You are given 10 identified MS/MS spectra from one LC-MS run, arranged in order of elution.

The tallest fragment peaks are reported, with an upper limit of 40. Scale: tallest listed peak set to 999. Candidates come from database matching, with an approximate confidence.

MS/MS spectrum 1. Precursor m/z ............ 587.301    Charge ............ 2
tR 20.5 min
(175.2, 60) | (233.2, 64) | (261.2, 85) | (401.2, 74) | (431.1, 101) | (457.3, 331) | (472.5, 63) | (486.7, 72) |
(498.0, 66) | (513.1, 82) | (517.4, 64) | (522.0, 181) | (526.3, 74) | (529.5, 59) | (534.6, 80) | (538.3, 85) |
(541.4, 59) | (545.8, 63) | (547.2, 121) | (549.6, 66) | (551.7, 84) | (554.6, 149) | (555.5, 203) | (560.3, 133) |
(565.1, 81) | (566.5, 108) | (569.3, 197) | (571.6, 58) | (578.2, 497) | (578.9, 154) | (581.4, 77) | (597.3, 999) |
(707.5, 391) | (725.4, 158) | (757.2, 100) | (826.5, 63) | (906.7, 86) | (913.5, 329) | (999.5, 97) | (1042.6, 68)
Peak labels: 175.2 y1, 401.2 y3, 597.3 y5, 725.4 y6, 826.5 y7, 913.5 y8, 457.3 y8²⁺, 1042.6 y9, 522.0 y9²⁺, 261.2 b2, 999.5 b9, 431.1 b4-H2O, 560.3 b5-NH3, 233.2 a2, 578.2 precursor-H2O²⁺
Candidate: MESTKPVPER
Probability correct: 99%
Could also be: none in contention
Formula: C49H84N14O17S
Calculated monoisotopic mass: 1172.5860 Da
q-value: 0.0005

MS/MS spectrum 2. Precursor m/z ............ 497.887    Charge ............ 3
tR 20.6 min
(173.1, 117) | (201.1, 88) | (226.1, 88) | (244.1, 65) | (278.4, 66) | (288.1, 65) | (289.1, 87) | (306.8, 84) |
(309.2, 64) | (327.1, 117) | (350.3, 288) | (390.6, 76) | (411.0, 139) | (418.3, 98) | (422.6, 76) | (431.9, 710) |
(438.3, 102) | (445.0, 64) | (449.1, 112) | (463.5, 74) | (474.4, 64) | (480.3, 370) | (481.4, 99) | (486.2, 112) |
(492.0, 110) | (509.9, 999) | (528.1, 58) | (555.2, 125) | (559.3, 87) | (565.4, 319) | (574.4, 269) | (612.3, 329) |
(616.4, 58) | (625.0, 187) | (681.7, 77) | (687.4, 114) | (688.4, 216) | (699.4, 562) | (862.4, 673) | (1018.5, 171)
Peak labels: 289.1 y2, 418.3 y3, 555.2 y4, 278.4 y4²⁺, 612.3 y5, 699.4 y6, 350.3 y6²⁺, 862.4 y7, 431.9 y7²⁺, 1018.5 y9, 509.9 y9²⁺, 574.4 y10²⁺, 625.0 y11²⁺, 681.7 y12²⁺, 244.1 b2, 173.1 b3²⁺, 474.4 b4, 565.4 y10-H2O²⁺, 226.1 b2-H2O, 327.1 b3-H2O, 306.8 y5²⁺ or b6-H2O²⁺, 492.0 precursor-H2O³⁺
Candidate: ENTEGVYSGHENR
Probability correct: 99%
Could also be: none in contention
Formula: C60H90N20O25
Calculated monoisotopic mass: 1490.6386 Da
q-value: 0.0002

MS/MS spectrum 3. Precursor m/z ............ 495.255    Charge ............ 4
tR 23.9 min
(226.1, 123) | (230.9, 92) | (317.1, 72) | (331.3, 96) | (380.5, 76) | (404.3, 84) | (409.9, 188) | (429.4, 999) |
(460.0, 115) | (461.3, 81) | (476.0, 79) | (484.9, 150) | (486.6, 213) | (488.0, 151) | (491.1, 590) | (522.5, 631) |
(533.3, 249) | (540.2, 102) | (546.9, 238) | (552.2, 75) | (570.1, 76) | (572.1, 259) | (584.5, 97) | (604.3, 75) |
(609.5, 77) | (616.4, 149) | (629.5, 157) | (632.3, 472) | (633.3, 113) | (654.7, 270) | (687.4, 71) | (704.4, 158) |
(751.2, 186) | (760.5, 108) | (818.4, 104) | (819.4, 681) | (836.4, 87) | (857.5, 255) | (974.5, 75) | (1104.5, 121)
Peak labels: 404.3 y4, 533.3 y5, 632.3 y6, 760.5 y7, 857.5 y8, 429.4 y8²⁺, 522.5 y10²⁺, 572.1 y11²⁺, 629.5 y12²⁺, 751.2 y15²⁺, 819.4 y16²⁺, 546.9 y16³⁺, 584.5 y17³⁺, 836.4 b8, 484.9 y9-H2O²⁺, 704.4 b7-NH3, 818.4 b8-H2O, 974.5 b10-H2O, 488.0 b10-H2O²⁺, 552.2 b11-H2O²⁺, 491.1 precursor-H2O⁴⁺
Candidate: QVIHGDADVGEPKVESAAR
Probability correct: 99%
Could also be: none in contention
Formula: C83H136N26O30
Calculated monoisotopic mass: 1976.9916 Da
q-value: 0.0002

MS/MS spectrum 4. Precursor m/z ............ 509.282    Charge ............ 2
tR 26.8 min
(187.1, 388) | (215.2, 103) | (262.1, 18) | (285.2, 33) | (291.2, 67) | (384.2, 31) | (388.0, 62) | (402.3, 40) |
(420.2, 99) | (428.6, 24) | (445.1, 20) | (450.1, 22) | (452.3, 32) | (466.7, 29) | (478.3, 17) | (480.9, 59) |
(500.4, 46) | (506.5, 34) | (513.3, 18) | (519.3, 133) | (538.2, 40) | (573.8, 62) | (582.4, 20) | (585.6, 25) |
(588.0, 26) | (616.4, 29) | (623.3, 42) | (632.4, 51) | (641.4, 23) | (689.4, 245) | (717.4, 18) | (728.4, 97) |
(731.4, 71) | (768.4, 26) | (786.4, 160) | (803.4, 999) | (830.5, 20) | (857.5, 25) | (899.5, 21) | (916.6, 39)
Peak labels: 291.2 y3, 420.2 y4, 519.3 y5, 632.4 y6, 689.4 y7, 803.4 y8, 916.6 y9, 215.2 b2, 899.5 y9-NH3, 187.1 a2, 786.4 y8-NH3 or a8, 500.4 precursor-H2O²⁺
Candidate: TLNGLVESGK
Probability correct: 99%
Could also be: none in contention
Formula: C43H76N12O16
Calculated monoisotopic mass: 1016.5502 Da
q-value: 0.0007

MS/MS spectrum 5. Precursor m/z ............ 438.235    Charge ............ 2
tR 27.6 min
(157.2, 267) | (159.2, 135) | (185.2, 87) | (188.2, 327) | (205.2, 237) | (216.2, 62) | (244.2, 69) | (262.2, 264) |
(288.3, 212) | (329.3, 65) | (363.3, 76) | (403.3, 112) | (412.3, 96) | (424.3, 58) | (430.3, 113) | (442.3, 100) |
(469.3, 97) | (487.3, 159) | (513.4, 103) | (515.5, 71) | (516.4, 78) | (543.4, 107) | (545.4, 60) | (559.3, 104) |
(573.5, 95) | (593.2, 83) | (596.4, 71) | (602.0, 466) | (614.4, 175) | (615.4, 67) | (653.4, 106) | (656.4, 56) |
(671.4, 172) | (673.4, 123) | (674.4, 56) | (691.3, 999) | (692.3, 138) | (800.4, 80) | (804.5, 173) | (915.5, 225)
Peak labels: 205.2 y1, 262.2 y2, 363.3 y3, 691.3 y6, 804.5 y7, 185.2 b2, 442.3 b4, 513.4 b5, 614.4 b6, 671.4 b7, 188.2 y1-NH3, 244.2 y2-H2O, 545.4 y5-H2O, 673.4 y6-H2O, 424.3 b4-H2O, 596.4 b6-H2O, 653.4 b7-H2O, 157.2 a2, 159.2 W immonium, 615.4 b6 iso1, 692.3 y6 iso1
Candidate: ALKEATGW
Probability correct: 99%
Could also be: none in contention
Formula: C40H62N10O12
Calculated monoisotopic mass: 874.4549 Da
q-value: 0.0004

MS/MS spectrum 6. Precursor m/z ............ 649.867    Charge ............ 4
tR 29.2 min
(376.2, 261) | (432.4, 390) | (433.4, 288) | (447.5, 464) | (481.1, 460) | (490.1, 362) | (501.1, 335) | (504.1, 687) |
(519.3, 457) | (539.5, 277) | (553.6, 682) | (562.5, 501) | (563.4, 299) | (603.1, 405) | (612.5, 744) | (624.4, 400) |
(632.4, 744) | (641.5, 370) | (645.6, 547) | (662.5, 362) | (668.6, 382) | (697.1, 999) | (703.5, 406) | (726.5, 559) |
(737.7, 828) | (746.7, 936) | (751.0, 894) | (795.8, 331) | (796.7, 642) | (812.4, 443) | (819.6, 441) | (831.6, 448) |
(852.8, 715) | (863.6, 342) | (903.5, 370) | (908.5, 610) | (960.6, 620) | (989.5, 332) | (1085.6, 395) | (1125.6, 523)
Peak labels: 612.5 y5, 726.5 y6, 863.6 y7, 960.6 y8, 697.1 y12²⁺, 746.7 y13²⁺, 795.8 y14²⁺, 852.8 y15²⁺, 447.5 b9²⁺, 504.1 b10²⁺, 553.6 b11²⁺, 603.1 b12²⁺, 737.7 b15²⁺, 645.6 precursor-H2O⁴⁺
Candidate: RVAKPGGQVLVVGPDYPHNPVLQR
Probability correct: 90%
Could also be: none in contention
Formula: C117H190N36O31
Calculated monoisotopic mass: 2595.4398 Da
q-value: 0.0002

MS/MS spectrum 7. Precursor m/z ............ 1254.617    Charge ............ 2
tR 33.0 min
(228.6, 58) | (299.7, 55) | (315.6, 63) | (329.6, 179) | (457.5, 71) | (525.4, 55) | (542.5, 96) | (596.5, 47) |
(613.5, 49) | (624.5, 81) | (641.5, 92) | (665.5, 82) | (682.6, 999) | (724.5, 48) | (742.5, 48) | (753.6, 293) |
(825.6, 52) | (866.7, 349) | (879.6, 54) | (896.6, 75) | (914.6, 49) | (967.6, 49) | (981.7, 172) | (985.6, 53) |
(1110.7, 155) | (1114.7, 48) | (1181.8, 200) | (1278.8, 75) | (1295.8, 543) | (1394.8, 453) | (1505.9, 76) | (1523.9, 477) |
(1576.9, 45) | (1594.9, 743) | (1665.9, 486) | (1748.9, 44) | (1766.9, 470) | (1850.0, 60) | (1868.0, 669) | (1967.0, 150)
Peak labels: 457.5 y4, 682.6 y7, 753.6 y8, 866.7 y9, 981.7 y10, 1110.7 y11, 1181.8 y12, 1295.8 y13, 1394.8 y14, 1523.9 y15, 1594.9 y16, 1665.9 y17, 1766.9 y18, 1868.0 y19, 1967.0 y20, 542.5 b6, 641.5 b7, 742.5 b8, 914.6 b10, 985.6 b11, 1114.7 b12, 665.5 y7-NH3, 1278.8 y13-NH3, 1505.9 y15-H2O, 1576.9 y16-H2O, 1748.9 y18-H2O, 1850.0 y19-H2O, 525.4 b6-NH3, 624.5 b7-NH3, 724.5 b8-H2O, 825.6 b9-H2O, 896.6 b10-H2O, 967.6 b11-H2O, 613.5 a7
Candidate: NLAGADVTTAAEVNAEDLAPGAQPGR
Probability correct: 99%
Could also be: none in contention
Formula: C104H170N32O40
Calculated monoisotopic mass: 2507.2252 Da
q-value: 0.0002

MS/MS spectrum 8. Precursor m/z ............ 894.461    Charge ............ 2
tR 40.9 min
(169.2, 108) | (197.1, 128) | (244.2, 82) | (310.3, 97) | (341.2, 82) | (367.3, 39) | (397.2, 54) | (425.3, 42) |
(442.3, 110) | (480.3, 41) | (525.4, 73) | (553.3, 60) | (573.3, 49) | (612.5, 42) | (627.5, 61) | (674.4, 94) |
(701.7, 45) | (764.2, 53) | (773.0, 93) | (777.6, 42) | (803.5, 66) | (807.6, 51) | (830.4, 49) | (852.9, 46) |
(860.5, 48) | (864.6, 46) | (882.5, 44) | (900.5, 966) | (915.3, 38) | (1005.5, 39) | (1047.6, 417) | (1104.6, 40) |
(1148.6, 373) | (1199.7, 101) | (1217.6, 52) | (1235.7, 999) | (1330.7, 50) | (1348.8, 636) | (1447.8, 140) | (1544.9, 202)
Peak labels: 442.3 y4, 573.3 y5, 674.4 y6, 803.5 y7, 900.5 y8, 1047.6 y9, 1148.6 y10, 1235.7 y11, 1348.8 y12, 1447.8 y13, 1544.9 y14, 773.0 y14²⁺, 244.2 b2, 341.2 b3, 553.3 b5, 425.3 y4-NH3, 882.5 y8-H2O, 1217.6 y11-H2O, 1330.7 y12-H2O, 525.4 a5, 612.5 a6, 860.5 a8
Candidate: GWPVLSTFPETMPGLR
Probability correct: 99%
Could also be: none in contention
Formula: C83H126N20O22S
Calculated monoisotopic mass: 1786.9076 Da
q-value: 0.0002

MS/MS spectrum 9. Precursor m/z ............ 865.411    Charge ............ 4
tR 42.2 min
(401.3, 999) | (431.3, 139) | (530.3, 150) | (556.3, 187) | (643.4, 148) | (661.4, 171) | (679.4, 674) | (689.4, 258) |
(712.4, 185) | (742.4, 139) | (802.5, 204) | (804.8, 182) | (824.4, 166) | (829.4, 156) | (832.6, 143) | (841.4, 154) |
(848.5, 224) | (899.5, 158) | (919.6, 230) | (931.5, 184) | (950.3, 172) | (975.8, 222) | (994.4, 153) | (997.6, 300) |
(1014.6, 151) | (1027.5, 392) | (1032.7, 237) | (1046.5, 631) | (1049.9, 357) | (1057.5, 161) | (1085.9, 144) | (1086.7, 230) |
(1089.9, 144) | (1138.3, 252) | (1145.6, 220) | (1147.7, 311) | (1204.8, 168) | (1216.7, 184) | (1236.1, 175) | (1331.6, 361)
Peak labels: 431.3 y5, 689.4 y7, 802.5 y8, 931.5 y9, 1046.5 y10, 1145.6 y11, 1216.7 y12, 1331.6 y13, 661.4 b6, 1057.5 b10, 530.3 b5-H2O, 643.4 b6-H2O
Candidate: FGETIIPAIDEADSLDPDEVDAVDEIEEVGGAK
Probability correct: 90%
Could also be: none in contention
Formula: C149H232N34O60
Calculated monoisotopic mass: 3457.6148 Da
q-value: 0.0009

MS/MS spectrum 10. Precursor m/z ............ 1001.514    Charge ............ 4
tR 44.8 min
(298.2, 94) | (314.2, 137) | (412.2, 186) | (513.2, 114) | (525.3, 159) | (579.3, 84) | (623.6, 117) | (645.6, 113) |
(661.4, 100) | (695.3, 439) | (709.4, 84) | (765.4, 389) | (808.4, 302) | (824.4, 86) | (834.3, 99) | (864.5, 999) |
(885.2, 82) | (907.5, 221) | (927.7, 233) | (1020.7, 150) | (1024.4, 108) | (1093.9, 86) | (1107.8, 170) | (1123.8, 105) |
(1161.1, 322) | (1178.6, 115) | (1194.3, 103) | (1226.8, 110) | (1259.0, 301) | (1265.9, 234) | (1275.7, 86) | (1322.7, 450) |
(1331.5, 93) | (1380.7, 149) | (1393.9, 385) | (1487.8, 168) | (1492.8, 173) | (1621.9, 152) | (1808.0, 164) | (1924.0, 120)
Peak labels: 661.4 y5, 808.4 y6, 907.5 y7, 1020.7 y8, 1107.8 y9, 1178.6 y10, 1265.9 y11, 1322.7 y12, 1393.9 y13, 1492.8 y14, 1621.9 y15, 1808.0 y16, 1259.0 y23²⁺, 1924.0 y36²⁺, 765.4 b8, 864.5 b9, 1275.7 b13, 695.3 b14²⁺, 1487.8 b15
Candidate: GVHSELAAVPAENLVPVPSNVDWEVAGSASLVFQTAWR
Probability correct: 99%
Could also be: none in contention
Formula: C181H276N48O55
Calculated monoisotopic mass: 4002.0276 Da
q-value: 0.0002

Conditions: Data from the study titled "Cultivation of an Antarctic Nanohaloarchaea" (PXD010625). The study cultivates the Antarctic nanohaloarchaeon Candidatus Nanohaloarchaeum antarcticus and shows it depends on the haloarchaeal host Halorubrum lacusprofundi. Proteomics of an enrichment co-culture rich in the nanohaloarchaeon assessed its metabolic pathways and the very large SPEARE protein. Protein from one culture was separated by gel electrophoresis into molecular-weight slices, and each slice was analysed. Recorded for this sample: run type: fraction series; organism: Candidatus Nanohaloarchaeum antarcticus with Halorubrum lacusprofundi (enrichment co-culture); material: cells (whole cell protein extract); extract: SDS-PAGE gel slice, in-gel trypsin digest; fraction: gel slice below 52 kDa. The digesting enzyme was trypsin. These spectra were measured on Orbitrap Fusion Lumos. Fragments were measured at unit resolution, so match them within 0.5 m/z.